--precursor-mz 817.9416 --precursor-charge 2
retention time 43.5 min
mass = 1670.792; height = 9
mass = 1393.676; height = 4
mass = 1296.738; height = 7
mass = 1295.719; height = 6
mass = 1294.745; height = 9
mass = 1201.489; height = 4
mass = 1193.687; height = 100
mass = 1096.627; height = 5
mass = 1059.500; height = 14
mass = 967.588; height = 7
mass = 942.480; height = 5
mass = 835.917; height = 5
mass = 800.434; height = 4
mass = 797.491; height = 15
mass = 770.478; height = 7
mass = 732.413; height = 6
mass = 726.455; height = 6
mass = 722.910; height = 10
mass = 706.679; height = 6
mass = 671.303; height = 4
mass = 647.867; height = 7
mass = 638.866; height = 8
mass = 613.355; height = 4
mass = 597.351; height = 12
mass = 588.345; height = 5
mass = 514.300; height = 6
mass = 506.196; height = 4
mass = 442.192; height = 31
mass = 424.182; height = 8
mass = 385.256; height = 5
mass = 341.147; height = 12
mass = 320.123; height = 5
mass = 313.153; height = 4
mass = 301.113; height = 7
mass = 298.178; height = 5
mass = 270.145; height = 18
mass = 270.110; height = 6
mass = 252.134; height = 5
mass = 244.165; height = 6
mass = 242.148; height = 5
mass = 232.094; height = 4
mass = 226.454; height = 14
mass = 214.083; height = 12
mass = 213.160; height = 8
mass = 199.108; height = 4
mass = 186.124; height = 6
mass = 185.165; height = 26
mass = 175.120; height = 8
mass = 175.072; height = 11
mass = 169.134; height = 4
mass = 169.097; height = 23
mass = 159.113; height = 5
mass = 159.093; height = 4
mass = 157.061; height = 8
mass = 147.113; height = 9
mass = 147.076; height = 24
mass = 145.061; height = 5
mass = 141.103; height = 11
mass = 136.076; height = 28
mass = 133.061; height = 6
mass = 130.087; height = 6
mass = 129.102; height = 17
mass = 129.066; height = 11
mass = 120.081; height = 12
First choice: GDPATPEGIALVEPIR
P(correct): 99%
Also possible: n/a
Elemental formula: C72H119N19O24
Calculated monoisotopic mass: 1633.8675 Da
Precursor mass error: +0.7 ppm
Explained intensity: 55%
Cleavages seen: 10 of 15
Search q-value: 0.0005
Order not fixed by the main ion series: G1-P3, G8-I9, L11-V12, P14-I15
Peak identities: 141.103 internal-PA-CO | 145.061 a2 | 169.097 internal-PA | 175.120 y1 | 185.165 internal-LV-CO | 199.108 internal-TP | 213.160 internal-LV | 252.134 internal-PAT-H2O | 270.110 b3 | 270.145 internal-PAT | 313.153 a4 | 341.147 b4 | 385.256 y3 | 424.182 b5-H2O | 442.192 b5 | 514.300 y4 | 588.345 y11-H2O++ | 597.351 y11++ | 638.866 y12-H2O++ | 647.867 y12++ | 722.910 y14-H2O++ | 726.455 y6 | 797.491 y7 | 967.588 y9 | 1096.627 y10 | 1193.687 y11 | 1294.745 y12

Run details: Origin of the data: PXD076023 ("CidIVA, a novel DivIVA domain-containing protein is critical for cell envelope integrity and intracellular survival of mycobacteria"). Sample conditions: organism: Mycobacterium smegmatis; material: cell lysate immunoprecipitate; treatment: anti-FLAG pull-down; time: 12 h growth. The proteins underwent trypsin digestion. Which instrument and fragmentation? orbitrap and HCD.